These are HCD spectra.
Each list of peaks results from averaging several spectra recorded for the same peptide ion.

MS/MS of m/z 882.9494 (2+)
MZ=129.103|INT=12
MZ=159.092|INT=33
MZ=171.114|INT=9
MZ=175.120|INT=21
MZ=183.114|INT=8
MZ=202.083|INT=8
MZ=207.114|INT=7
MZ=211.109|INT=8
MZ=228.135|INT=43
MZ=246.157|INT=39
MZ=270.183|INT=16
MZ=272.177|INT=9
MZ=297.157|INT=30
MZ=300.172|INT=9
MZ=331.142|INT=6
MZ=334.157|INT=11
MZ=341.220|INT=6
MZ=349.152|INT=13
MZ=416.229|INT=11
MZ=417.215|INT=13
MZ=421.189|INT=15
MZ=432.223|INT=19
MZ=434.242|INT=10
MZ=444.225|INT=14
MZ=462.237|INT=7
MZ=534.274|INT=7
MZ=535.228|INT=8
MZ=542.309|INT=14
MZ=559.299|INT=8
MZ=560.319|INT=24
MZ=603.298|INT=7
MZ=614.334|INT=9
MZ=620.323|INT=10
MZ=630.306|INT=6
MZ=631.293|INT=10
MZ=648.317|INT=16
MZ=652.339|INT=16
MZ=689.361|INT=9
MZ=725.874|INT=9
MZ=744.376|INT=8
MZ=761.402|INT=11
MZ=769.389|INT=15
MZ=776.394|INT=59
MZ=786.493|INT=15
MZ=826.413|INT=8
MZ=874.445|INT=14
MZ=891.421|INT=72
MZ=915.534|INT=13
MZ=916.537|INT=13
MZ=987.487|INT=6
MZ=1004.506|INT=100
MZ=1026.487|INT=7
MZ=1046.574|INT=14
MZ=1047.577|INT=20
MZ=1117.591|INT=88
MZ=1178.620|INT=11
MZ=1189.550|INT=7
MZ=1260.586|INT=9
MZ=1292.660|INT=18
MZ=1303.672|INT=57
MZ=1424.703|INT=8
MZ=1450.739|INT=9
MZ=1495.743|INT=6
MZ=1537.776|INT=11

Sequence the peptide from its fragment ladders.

The precursor ion at m/z 882.9494 carries charge 2+, so its neutral mass is 1763.884 Da.

y ions in order from the C-terminus, measured from water plus a proton (19.018):
y1 175.120: +156.102 = R
y2 246.157: +71.037 = A
y(n) 432.223: +186.066 = a gap that may be W, or A + D, or E + G (this step gives no order)
y(n) 560.319: +128.096 = K
y(n) 689.361: +129.042 = E
y(n) 776.394: +87.033 = S
y(n) 891.421: +115.027 = D
y(n) 1004.506: +113.085 = L/I
y(n) 1117.591: +113.085 = L/I
y(n) 1303.672: +186.081 = W
y(n) 1450.739: +147.067 = F
y(n) 1537.776: +87.037 = S
The last y ion falls 227.12 short of MH+, which corresponds to a gap that may be L/I + N, or Q + V (this step gives no order)

The b series is read from the N-terminus and starts from a proton (1.007):
b2 228.135: +227.128 = a gap that may be A + R, or L/I + N, or Q + V (this step gives no order)
b4 462.237: +234.102 = a gap that may be A + Y, or F + S, or H + P (this step gives no order)
b5 648.317: +186.080 = W
b6 761.402: +113.085 = L/I

Sequence with mass gaps: [227.128]SFWLLDSEK[186.066]AR. Any L could be I.

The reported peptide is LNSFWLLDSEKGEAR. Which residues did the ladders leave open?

LN accounts for the 227.128 gap (calc. 227.127).
GE accounts for the 186.066 gap (calc. 186.064).
The whole peptide comes to 1763.884 Da, against 1763.884 measured.

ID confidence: confident
Peak assignments:
159.092 W immonium
175.120 y1
202.083 int. NS
211.109 b2-NH3
228.135 b2
246.157 y2
272.177 int. WL-CO
297.157 b3-H2O
300.172 int. WL
331.142 int. NSF-H2O
334.157 int. FW
349.152 int. NSF
421.189 int. SFW
432.223 y4
434.242 a4
444.225 b4-H2O
462.237 b4
534.274 int. SFWL
535.228 int. NSFW
542.309 y5-H2O
559.299 y10 2+
560.319 y5
620.323 a5
630.306 b5-H2O
631.293 b5-NH3
648.317 b5
652.339 y11 2+
689.361 y6
725.874 y12 2+
744.376 b6-NH3
761.402 b6
769.389 y13 2+
776.394 y7
826.413 y14 2+
874.445 precursor-NH3 2+
891.421 y8
987.487 y9-NH3
1004.506 y9
1117.591 y10
1303.672 y11
1450.739 y12
1537.776 y13